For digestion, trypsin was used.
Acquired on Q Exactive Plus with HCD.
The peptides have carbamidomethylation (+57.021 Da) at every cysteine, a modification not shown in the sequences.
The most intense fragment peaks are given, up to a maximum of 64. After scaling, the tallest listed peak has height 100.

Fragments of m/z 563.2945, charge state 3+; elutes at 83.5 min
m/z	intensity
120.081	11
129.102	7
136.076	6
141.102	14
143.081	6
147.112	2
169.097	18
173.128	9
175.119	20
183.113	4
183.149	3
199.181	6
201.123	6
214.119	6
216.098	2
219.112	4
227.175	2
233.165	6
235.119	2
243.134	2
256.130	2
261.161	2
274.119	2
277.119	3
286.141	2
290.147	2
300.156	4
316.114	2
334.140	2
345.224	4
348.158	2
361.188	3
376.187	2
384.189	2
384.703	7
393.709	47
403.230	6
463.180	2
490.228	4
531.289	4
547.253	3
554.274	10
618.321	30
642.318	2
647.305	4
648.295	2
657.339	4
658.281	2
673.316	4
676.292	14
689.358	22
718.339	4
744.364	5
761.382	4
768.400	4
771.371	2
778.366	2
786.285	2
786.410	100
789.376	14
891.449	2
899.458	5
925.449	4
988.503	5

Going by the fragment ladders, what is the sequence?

The precursor's neutral mass is 1686.862 Da, given m/z 563.2945 and charge 3+.

y-ion series, C-terminus onward, starting at 19.018 (water plus a proton):
y1 175.119: +156.101 = R
y2 290.147: +115.028 = D
y3 403.230: +113.083 = L/I
y4 531.289: +128.059 = Q
y5 618.321: +87.032 = S
y6 689.358: +71.037 = A
y7 786.410: +97.052 = P
Spacing between the final y ion and MH+: 901.46 = residues left unassigned

b series from the N-terminal end, starting value H+ (1.007):
b2 143.081: +142.074 = tentatively A + A
b3 214.119: +71.038 = A
b4 361.188: +147.069 = F
b5 490.228: +129.040 = E
b6 547.253: +57.025 = G
b7 676.292: +129.039 = E
b8 789.376: +113.084 = L/I

Given the precursor mass, the b ion at 789.376 and the y ion at 786.410 break bonds that are 113.09 apart: L/I

What the steps support is [142.074 Da]AFEGELLPASQLDR; they leave the rest open. Read L as L or I.

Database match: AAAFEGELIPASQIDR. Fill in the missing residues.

- AA: calculated 142.074, observed 142.074
Its calculated mass is 1686.858 Da, and the precursor gives 1686.862.

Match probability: 99%
Assignments: 120.081 -> F immonium | 141.102 -> PA-CO internal | 143.081 -> b2 | 169.097 -> PA internal | 175.119 -> y1 | 199.181 -> LI-CO internal | 214.119 -> b3 | 216.098 -> SQ internal | 219.112 -> AF internal | 227.175 -> LI internal | 243.134 -> EL internal | 256.130 -> PAS internal | 277.119 -> FE internal | 290.147 -> y2 | 300.156 -> GEL internal | 316.114 -> EGE internal | 334.140 -> FEG internal | 348.158 -> AFE internal | 361.188 -> b4 | 384.189 -> PASQ internal | 384.703 -> y7-H2O++ | 393.709 -> y7++ | 403.230 -> y3 | 463.180 -> FEGE internal | 490.228 -> b5 | 531.289 -> y4 | 547.253 -> b6 | 618.321 -> y5 | 648.295 -> a7 | 658.281 -> b7-H2O | 676.292 -> b7 | 689.358 -> y6 | 761.382 -> a8 | 768.400 -> y7-H2O | 771.371 -> b8-H2O | 786.410 -> y7 | 789.376 -> b8